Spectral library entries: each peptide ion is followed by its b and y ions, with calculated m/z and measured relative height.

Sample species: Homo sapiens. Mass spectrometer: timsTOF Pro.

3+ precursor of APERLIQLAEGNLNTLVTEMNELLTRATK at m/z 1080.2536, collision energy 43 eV
475.299 93 (y4)
567.325 71 (b5)
653.345 54 (y11^2)
760.415 51 (b14^2)
917.491 100 (y16^2)
1097.580 50 (b20^2)

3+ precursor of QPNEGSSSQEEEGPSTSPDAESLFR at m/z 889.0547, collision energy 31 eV
322.187 32 (y2)
340.162 29 (b3)
467.735 100 (y8^2)
469.204 25 (b4)
511.251 62 (y9^2)
522.303 29 (y4)
561.775 41 (y10^2)
605.291 11 (y11^2)
613.258 7 (b6)
651.346 27 (y5)
653.817 55 (y12^2)
682.328 70 (y13^2)
700.290 19 (b7)
722.383 28 (y6)
746.849 44 (y14^2)
787.322 15 (b8)
811.371 68 (y15^2)
837.410 60 (y7)
915.380 29 (b9)
934.463 42 (y8)
1021.495 32 (y9)
1026.953 8 (y19^2)
1044.423 23 (b10)
1098.980 36 (y21^2)
1122.543 20 (y10)
1173.465 33 (b11)
1209.575 15 (y11)
1302.508 29 (b12)
1306.627 36 (y12)
1359.530 7 (b13)

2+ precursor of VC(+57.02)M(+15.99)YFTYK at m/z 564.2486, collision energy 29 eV
260.106 33 (b2)
310.176 46 (y2)
407.142 61 (b3)
411.224 44 (y3)
558.292 22 (y4)
717.273 18 (b5)
721.356 60 (y5)
818.321 33 (b6)
868.391 100 (y6)
1028.422 28 (y7)

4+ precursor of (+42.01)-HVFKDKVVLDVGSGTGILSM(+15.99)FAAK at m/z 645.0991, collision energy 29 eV
399.219 54 (b6^2)
426.214 99 (b3)
669.336 51 (b5)
783.407 100 (y7)
791.911 88 (y16^2)
841.445 88 (y17^2)
841.449 67 (b16^2)
896.491 58 (y8)
1180.620 29 (b22^2)

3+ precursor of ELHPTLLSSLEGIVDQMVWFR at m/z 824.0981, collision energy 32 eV
446.250 100 (b8^2)
508.267 41 (y3)
546.308 55 (b10^2)
597.310 64 (y9^2)
607.335 45 (y4)
690.342 68 (y11^2)
691.377 20 (b6)
695.882 61 (b13^2)
738.376 26 (y5)
745.417 37 (b14^2)
804.461 31 (b7)
981.461 48 (y7)
982.014 46 (b18^2)
1080.530 21 (y8)
1091.609 27 (b10)
1220.652 30 (b11)

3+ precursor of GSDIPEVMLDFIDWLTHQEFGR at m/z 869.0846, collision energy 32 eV
260.088 99 (b3)
373.172 90 (b4)
773.369 45 (y6)
832.397 55 (y13^2)
874.417 62 (y7)
888.939 94 (y14^2)
954.459 36 (y15^2)
987.501 70 (y8)
1117.041 100 (y18^2)
1173.580 61 (y9)
1173.583 22 (y19^2)

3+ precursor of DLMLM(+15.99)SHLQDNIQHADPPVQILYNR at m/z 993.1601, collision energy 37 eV
550.317 69 (y9^2)
620.278 100 (b5)
714.336 52 (b12^2)
778.366 38 (b13^2)
844.369 10 (b7)
939.927 60 (b16^2)
988.454 6 (b17^2)
1002.573 44 (y8)
1011.014 48 (y17^2)
1099.626 41 (y9)
1136.085 45 (y19^2)
1555.724 20 (b13)

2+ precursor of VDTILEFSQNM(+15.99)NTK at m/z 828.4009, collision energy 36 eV
248.160 17 (y2)
316.150 100 (b3)
362.203 28 (y3)
429.234 66 (b4)
509.239 30 (y4)
542.318 36 (b5)
623.282 74 (y5)
671.361 69 (b6)
751.340 32 (y6)
818.429 17 (b7)
838.372 44 (y7)
905.461 18 (b8)
985.441 23 (y8)
1114.483 21 (y9)
1147.563 13 (b10)
1227.567 30 (y10)
1340.651 29 (y11)

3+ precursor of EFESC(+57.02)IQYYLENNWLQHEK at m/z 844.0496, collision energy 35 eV
271.140 56 (y4^2)
277.118 38 (b2)
406.161 100 (b3)
413.214 30 (y3)
493.193 28 (b4)
534.765 12 (y8^2)
541.273 34 (y4)
599.286 32 (y9^2)
653.224 25 (b5)
654.357 10 (y5)
655.828 33 (y10^2)
737.360 34 (y11^2)
766.308 38 (b6)
818.891 37 (y12^2)
840.436 16 (y6)
882.921 54 (y13^2)
894.366 29 (b7)
939.463 37 (y14^2)
954.479 21 (y7)
1019.478 52 (y15^2)
1057.430 45 (b8)
1062.994 36 (y16^2)
1068.522 38 (y8)
1127.515 27 (y17^2)
1127.997 54 (b17^2)
1197.565 27 (y9)
1201.050 25 (y18^2)
1310.649 26 (y10)
1473.712 36 (y11)
1636.775 12 (y12)

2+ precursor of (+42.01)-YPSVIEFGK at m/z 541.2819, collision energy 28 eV
390.166 69 (b3)
480.245 64 (y4)
489.234 64 (b4)
593.329 100 (y5)
602.318 55 (b5)
731.361 54 (b6)
878.429 29 (b7)
935.451 79 (b8)

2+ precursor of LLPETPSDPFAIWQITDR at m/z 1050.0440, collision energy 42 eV
324.228 48 (b3)
391.194 100 (y3)
453.271 33 (b4)
504.278 42 (y4)
554.318 58 (b5)
632.336 55 (y5)
931.500 6 (y7)
1168.589 27 (b11)

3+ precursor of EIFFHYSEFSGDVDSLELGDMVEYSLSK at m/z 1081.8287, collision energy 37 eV
234.145 25 (y2)
347.229 35 (y3)
434.261 60 (y4)
537.271 78 (b4)
597.324 60 (y5)
644.288 48 (b10^2)
685.829 38 (y12^2)
726.367 89 (y6)
730.312 97 (b12^2)
779.846 76 (b13^2)
785.887 62 (y14^2)
825.435 43 (y7)
837.360 100 (b14^2)
880.876 59 (b15^2)
892.935 47 (y16^2)
924.425 31 (b7)
937.418 52 (b16^2)
956.476 60 (y8)
1001.939 79 (b17^2)
1022.475 75 (y19^2)
1053.468 43 (b8)
1058.481 38 (b18^2)
1071.503 30 (y9)
1128.524 30 (y10)
1241.608 17 (y11)
1370.651 32 (y12)
1505.671 45 (b26^2)

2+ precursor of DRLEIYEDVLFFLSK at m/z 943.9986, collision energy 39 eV
494.297 61 (y4)
627.346 84 (b5)
853.518 59 (y7)
919.452 100 (b7)
1133.547 45 (b9)

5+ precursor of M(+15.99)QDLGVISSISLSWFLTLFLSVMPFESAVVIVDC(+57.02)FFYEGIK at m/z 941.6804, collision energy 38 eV
660.302 37 (b6)
695.839 100 (y11^2)
860.418 70 (b8)
903.461 66 (y7)
1060.524 69 (y18^2)
1060.534 59 (b10)